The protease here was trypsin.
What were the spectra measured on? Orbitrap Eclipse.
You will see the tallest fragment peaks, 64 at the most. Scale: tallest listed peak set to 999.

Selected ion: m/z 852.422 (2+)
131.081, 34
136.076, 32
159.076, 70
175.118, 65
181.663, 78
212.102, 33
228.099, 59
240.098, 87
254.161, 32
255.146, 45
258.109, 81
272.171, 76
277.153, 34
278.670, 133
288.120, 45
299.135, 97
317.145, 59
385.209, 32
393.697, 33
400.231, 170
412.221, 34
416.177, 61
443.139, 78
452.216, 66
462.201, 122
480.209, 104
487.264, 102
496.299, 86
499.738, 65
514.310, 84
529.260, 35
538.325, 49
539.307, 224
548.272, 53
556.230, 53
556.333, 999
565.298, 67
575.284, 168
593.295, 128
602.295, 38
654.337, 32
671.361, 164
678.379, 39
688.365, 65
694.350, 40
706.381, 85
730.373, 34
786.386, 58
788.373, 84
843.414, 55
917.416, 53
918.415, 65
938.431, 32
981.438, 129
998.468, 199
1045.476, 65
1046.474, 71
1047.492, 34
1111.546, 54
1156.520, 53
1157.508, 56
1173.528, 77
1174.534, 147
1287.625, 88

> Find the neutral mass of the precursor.
1702.829 Da = 2 × (m/z − 1.00728).

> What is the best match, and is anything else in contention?
SGTAYLLPDDDPRQR (confidence 99%)

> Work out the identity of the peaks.
136.076,Imm-Y
175.118,y(1)
228.099,b(3)-H2O
254.161,int PR
277.153,int YL
299.135,b(4)-H2O
317.145,b(4)
443.139,int PDDD
452.216,a(5)
462.201,b(5)-H2O
480.209,b(5)
499.738,y(8)++
538.325,y(4)-H2O
539.307,y(4)-NH3
556.333,y(4)
565.298,a(6)
575.284,b(6)-H2O
593.295,b(6)
654.337,y(5)-NH3
671.361,y(5)
678.379,a(7)
688.365,b(7)-H2O
694.350,y(11)++
706.381,b(7)
786.386,y(6)
843.414,p-H2O++
981.438,y(8)-NH3
998.468,y(8)
1111.546,y(9)
Looks chimeric with: SAEQIQQEWDTNPR/2 at m/z 851.40, with b(2) 159.076, y(2) 272.171, b(3) 288.120, b(4) 416.177, y(4) 487.264, b(5) 529.260, y(5) 602.295, y(6) 788.373, y(7) 917.416, y(8) 1045.476, y(9) 1173.528